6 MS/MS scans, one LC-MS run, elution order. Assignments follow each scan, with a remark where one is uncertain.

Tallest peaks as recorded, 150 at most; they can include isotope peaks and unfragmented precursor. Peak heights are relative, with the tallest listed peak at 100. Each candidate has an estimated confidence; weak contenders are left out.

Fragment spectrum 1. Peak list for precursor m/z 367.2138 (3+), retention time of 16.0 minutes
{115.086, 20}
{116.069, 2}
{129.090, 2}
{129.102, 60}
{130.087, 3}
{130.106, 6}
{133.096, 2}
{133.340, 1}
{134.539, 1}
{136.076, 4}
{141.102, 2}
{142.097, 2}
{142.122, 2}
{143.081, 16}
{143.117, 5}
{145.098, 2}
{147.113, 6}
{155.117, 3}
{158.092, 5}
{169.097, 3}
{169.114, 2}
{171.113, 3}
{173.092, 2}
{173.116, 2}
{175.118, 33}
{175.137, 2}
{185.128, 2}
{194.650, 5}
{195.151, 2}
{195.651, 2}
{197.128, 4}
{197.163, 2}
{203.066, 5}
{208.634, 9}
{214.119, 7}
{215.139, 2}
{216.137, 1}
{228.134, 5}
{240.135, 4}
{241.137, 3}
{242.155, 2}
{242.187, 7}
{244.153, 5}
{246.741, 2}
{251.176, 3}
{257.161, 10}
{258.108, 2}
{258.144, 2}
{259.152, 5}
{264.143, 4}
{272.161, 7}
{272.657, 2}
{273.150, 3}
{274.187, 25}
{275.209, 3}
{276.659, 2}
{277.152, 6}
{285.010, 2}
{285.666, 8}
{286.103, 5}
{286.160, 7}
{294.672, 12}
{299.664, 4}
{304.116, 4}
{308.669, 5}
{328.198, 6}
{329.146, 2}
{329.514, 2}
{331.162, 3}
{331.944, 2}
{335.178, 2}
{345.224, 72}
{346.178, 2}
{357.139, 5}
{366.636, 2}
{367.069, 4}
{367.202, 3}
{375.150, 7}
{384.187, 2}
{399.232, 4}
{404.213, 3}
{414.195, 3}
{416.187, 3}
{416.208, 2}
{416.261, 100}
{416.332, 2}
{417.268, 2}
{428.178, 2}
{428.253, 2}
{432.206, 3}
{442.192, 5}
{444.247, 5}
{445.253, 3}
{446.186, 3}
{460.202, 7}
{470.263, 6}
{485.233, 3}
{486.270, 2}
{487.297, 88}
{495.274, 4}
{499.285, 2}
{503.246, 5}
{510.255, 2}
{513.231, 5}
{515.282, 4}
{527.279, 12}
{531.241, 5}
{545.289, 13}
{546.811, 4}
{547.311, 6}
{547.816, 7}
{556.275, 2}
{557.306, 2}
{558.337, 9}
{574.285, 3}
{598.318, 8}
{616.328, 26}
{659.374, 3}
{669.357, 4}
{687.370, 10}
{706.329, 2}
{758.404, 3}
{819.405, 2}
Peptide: KAQREQAIR, probability 30% / KAQREAQIR, probability 5% / something unlisted, probability 65%
Assigned peaks, taking the likeliest candidate: y1 = 175.118, y4 = 487.297, y4²⁺ = 244.153, y5²⁺ = 308.669, y8²⁺ = 486.270, b3 = 328.198, y1-NH3 = 158.092, y5-H2O²⁺ = 299.664
Probably mixed in: LKSDTAAAAVR, 3+, precursor 368.21. Ions: b2 = 242.187, y2 = 274.187, y3 = 345.224, y4 = 416.261, b4 = 444.247, b5 = 545.289, y6 = 558.337, b6 = 616.328, b7 = 687.370, b8 = 758.404

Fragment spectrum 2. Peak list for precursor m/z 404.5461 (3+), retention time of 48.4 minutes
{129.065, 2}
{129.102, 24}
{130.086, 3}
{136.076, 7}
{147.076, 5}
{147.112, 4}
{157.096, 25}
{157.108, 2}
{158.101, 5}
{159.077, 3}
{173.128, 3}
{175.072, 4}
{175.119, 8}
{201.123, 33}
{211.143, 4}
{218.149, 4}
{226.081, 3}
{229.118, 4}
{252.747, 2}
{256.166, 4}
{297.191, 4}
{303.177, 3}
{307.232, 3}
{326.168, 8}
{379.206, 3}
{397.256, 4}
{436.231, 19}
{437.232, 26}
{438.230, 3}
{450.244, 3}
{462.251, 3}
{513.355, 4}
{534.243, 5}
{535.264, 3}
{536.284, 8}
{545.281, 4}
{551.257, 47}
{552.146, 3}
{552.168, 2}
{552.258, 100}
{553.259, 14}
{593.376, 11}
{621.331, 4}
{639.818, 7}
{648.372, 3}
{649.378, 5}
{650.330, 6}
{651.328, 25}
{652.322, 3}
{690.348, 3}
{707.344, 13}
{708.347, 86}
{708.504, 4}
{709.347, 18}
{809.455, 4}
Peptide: unassigned

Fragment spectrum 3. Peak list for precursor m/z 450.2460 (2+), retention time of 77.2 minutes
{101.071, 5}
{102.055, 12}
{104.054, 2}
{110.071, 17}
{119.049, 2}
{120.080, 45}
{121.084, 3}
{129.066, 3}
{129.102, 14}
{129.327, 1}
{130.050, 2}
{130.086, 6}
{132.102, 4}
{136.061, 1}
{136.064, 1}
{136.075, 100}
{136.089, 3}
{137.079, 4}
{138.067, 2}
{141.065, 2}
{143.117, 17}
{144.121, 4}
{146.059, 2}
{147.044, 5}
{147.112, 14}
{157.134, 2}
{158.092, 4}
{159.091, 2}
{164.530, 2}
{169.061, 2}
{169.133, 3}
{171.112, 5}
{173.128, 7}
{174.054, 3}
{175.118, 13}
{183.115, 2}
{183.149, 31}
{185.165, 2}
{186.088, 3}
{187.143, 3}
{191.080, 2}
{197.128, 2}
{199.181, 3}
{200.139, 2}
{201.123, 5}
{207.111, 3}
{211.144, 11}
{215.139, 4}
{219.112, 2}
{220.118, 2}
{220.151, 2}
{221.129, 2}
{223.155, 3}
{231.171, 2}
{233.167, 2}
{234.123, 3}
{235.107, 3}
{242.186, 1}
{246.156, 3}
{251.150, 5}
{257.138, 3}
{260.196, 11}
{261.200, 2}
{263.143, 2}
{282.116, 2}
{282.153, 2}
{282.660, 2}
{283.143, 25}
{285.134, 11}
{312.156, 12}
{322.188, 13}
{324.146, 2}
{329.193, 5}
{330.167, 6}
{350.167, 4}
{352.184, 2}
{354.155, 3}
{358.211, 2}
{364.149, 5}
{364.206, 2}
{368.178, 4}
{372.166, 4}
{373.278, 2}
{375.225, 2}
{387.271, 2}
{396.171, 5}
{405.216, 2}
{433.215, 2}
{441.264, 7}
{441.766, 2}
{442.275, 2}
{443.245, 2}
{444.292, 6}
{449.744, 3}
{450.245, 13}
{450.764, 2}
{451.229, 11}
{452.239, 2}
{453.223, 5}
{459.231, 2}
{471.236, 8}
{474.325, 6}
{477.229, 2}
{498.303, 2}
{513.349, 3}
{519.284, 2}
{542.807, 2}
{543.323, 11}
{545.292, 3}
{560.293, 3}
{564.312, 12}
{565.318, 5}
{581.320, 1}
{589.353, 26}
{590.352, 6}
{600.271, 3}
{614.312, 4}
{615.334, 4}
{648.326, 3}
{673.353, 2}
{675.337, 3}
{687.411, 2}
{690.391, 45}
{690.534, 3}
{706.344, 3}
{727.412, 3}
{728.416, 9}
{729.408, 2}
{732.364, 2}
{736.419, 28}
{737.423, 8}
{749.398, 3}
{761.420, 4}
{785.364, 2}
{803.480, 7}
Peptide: YFDTLLK, probability 95%
Elemental formula: C44H66N8O12 | Error: -2.9 ppm
Assigned peaks: y1 = 147.112, y2 = 260.196, y3 = 373.278, y4 = 474.325, y5 = 589.353, y6 = 736.419, y1-H2O = 129.102, y1-NH3 = 130.086, y2-H2O = 242.186, a2 = 283.143, prec²⁺ = 450.245, internal DTL-H2O = 312.156, internal DTL = 330.167, internal FDT = 364.149, internal DTLL = 443.245, internal FDTL = 477.229, immonium F = 120.080, immonium Y = 136.075, immonium F M+1 = 121.084, immonium Y M+1 = 137.079, y2 M+1 = 261.200, y5 M+1 = 590.352, y6 M+1 = 737.423

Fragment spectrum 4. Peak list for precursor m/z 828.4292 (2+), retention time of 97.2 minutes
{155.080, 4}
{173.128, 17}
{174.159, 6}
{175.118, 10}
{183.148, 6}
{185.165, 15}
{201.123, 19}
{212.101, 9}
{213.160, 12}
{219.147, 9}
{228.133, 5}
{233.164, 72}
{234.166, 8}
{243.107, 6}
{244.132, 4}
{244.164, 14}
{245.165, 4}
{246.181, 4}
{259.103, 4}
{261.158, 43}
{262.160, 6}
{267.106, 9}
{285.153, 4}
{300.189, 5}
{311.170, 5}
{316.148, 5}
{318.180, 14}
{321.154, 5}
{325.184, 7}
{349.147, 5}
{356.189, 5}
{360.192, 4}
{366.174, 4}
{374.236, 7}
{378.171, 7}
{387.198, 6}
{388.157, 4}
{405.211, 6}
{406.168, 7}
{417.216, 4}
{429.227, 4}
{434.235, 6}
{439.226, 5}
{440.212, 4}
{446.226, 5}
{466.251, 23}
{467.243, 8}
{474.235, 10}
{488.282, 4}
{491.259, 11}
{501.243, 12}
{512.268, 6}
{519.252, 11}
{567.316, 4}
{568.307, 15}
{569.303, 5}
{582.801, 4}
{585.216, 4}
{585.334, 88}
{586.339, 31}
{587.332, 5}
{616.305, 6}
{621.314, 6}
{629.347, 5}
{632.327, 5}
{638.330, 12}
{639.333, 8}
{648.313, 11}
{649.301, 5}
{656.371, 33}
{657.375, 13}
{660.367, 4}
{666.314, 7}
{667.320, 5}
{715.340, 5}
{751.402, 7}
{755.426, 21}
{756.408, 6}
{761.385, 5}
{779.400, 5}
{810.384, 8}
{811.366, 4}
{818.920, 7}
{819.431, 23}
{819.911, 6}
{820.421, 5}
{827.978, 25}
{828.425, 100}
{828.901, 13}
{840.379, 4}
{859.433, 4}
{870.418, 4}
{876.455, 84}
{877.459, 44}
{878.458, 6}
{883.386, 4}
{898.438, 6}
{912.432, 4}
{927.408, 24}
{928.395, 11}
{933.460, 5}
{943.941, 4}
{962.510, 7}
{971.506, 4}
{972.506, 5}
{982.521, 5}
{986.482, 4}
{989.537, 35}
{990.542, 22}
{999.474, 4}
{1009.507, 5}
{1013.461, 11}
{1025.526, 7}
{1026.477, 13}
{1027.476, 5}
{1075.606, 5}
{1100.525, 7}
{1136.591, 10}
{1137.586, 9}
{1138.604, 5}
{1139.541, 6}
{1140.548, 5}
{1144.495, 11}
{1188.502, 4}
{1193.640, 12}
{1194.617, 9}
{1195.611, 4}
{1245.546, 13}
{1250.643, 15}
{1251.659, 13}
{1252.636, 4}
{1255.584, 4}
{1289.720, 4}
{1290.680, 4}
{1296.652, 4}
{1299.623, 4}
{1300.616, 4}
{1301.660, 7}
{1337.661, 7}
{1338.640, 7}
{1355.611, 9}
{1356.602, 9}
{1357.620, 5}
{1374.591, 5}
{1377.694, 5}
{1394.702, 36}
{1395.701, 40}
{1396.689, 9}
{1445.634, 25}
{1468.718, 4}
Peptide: no peptide assigned
Part of the spectrum fits: FLGSGGFIGYAPNLNK, 2+, precursor 827.92. Ions: b2 = 261.158, b3 = 318.180, b4 = 405.211, y4 = 488.282, y5 = 585.334, y6 = 656.371, y7 = 819.431, y8 = 876.455, y9 = 989.537, b14 = 1394.702

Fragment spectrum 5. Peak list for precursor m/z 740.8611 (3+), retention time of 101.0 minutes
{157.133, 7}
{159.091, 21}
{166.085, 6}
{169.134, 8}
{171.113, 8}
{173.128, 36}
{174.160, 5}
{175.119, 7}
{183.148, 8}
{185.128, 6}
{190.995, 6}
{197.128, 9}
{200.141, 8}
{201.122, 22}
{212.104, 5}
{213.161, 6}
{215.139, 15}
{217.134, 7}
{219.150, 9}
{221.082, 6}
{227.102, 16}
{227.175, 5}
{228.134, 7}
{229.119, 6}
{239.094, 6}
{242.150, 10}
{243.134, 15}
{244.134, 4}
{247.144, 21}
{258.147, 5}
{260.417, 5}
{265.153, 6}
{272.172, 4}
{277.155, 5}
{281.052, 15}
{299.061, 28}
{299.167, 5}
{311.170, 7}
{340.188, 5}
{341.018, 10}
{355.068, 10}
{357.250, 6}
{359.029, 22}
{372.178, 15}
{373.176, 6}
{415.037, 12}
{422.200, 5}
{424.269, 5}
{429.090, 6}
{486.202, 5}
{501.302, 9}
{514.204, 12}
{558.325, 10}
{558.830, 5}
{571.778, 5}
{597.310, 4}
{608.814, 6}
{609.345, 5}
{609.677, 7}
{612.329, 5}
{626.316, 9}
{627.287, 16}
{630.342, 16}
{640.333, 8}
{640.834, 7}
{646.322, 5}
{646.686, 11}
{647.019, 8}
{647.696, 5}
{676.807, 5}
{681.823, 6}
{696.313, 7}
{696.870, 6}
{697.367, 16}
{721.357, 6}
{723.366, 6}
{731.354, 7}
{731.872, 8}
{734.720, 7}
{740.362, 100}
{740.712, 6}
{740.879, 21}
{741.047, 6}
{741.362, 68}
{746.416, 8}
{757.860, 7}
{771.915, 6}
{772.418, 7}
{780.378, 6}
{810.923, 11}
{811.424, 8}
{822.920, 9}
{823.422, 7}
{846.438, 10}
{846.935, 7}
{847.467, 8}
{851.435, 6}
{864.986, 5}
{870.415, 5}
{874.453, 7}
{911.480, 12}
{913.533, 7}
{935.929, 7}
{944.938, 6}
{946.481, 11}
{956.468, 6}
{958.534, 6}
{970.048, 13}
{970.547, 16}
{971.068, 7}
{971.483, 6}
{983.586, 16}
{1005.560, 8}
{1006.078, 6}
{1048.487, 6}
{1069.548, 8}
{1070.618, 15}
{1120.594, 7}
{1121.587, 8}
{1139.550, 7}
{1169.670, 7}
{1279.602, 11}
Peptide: none found

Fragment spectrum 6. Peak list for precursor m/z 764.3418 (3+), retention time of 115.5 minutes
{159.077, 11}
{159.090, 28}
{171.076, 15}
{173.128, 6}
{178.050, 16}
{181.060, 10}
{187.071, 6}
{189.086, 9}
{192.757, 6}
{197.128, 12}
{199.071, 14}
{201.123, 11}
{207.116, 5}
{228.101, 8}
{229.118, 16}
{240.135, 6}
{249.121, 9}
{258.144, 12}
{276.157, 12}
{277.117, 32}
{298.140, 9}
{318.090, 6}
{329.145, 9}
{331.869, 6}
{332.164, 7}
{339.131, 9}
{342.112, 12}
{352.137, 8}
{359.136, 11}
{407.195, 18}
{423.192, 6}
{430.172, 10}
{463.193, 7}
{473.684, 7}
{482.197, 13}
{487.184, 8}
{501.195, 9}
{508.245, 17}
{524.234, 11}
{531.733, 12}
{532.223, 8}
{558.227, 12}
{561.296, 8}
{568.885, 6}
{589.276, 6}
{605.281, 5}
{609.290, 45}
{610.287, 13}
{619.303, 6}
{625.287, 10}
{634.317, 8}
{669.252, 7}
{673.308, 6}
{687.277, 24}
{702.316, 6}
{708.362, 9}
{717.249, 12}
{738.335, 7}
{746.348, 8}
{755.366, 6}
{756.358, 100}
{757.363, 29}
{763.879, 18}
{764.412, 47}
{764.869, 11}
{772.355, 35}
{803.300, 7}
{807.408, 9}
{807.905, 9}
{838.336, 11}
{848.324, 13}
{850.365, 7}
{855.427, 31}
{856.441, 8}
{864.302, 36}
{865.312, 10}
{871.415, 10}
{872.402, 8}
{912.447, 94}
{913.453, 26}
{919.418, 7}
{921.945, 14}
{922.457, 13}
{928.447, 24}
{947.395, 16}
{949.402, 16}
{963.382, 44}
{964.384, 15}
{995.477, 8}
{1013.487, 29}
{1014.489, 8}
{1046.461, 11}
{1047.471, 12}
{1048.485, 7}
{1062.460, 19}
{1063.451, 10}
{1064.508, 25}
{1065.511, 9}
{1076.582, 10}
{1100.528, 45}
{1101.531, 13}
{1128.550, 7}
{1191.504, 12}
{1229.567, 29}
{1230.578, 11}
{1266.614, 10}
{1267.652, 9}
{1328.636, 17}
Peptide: no peptide assigned

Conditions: Taxon: Cricetulus griseus. Experimental condition: strain: CHO-K1 (monoclonal antibody producing); material: cells; medium: SFM-II; treatment: temperature shift to 31 °C. Digestion enzyme: trypsin. Mass spectrometer: Orbitrap Eclipse. Fragmentation method: HCD.